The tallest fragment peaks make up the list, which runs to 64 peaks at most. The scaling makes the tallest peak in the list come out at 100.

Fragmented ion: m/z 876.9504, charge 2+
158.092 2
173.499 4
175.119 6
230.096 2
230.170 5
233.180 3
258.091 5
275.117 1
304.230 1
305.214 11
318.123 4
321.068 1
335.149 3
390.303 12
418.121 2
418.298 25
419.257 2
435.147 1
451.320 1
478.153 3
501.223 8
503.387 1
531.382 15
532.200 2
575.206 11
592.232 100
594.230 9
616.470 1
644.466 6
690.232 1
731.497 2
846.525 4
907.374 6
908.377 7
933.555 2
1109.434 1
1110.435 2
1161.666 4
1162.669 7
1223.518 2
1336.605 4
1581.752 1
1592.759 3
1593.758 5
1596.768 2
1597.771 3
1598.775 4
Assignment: [TMTpro]-ILISDSLDPC[Carbamidomethyl]C[Carbamidomethyl]R
Posterior probability: 0.99
Formula: C67[13C]7H126N18[15N]2O24S2; Theoretical neutral mass: 1751.8871 Da; Explained intensity: 74%; Cleavages seen: 9 of 11; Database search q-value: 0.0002; Protein match: D-3-phosphoglycerate dehydrogenase (Phgdh, O08651); Residues: 9-20; Species: Rattus norvegicus; Observed mass: 1751.886 Da; Order taken from the database: L7-D8, P9-C10
Peak labels: y4 = 592.232; b1 = 418.298; b2 = 531.382; a1 = 390.303; y4-NH3 = 575.206; intact tag = 305.214; y1 = 175.119; b3 = 644.466; y7 = 907.374; internal-PC[Carbamidomethyl] = 258.091; y2-NH3 = 318.123; b5 = 846.525; b8 = 1161.666; y2 = 335.149; y3-NH3 = 478.153; internal-PC[Carbamidomethyl]-CO = 230.096; b6 = 933.555; internal-PC[Carbamidomethyl]C[Carbamidomethyl] = 418.121; y1-NH3 = 158.092; b4 = 731.497; y9 = 1109.434; y5-NH3 = 690.232; internal-C[Carbamidomethyl]C[Carbamidomethyl] = 321.068; a2 = 503.387; a3 = 616.470

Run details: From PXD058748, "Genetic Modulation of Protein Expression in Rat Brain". Sample from Rattus norvegicus. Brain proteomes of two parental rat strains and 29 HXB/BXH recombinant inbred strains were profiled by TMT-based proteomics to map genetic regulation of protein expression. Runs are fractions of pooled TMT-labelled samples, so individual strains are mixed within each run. Sample conditions: material: whole brain. The proteins underwent trypsin digestion. Tandem mass spectra were obtained on Orbitrap Fusion by means of HCD fragmentation.